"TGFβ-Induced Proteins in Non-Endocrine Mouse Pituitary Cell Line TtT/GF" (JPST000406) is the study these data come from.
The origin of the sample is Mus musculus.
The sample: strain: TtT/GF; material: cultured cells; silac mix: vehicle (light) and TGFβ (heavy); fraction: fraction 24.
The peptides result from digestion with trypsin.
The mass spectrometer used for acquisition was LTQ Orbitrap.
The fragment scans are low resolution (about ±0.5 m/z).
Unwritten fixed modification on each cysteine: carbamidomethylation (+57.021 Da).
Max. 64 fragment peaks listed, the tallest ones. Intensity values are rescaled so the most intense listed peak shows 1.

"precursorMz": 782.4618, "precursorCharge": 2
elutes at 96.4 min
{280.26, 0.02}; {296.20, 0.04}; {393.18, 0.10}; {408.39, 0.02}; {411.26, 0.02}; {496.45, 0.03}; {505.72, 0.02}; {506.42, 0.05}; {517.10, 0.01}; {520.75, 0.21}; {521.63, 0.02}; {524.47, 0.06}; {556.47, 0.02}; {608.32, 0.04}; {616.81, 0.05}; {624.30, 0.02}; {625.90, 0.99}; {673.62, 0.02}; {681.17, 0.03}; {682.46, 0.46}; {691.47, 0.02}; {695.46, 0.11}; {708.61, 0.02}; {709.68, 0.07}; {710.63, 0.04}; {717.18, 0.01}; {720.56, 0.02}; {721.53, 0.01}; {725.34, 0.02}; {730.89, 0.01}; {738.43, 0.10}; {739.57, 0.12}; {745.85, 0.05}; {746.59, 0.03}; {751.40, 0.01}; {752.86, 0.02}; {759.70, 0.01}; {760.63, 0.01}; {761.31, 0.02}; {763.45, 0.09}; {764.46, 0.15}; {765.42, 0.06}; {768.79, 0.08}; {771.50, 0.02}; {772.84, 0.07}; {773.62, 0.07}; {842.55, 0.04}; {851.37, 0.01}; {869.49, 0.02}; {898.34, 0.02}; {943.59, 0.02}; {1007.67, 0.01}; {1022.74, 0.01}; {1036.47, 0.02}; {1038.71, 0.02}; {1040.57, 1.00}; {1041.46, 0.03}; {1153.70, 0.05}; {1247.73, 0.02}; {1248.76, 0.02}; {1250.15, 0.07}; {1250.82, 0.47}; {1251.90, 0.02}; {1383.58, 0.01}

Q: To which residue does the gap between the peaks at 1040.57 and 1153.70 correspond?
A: The separation is 113.13, consistent with leucine or isoleucine (L/I) at residue mass 113.08.

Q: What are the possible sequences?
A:
  ISLPLPTFSSLNLR(+6.02) [very high, 99%]

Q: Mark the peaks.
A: 296.20 (b3-H2O+) | 393.18 (b4-H2O+) | 496.45 (a5+) | 506.42 (b5-H2O+) | 520.75 (y9++) | 524.47 (b5+) | 608.32 (y5+) | 625.90 (y11++) | 682.46 (y12++) | 695.46 (y6+) | 773.62 (p-H2O++) | 842.55 (y7+) | 943.59 (y8+) | 1040.57 (y9+) | 1041.46 (y9+ isotope) | 1153.70 (y10+) | 1250.82 (y11+) | 1251.90 (y11+ isotope)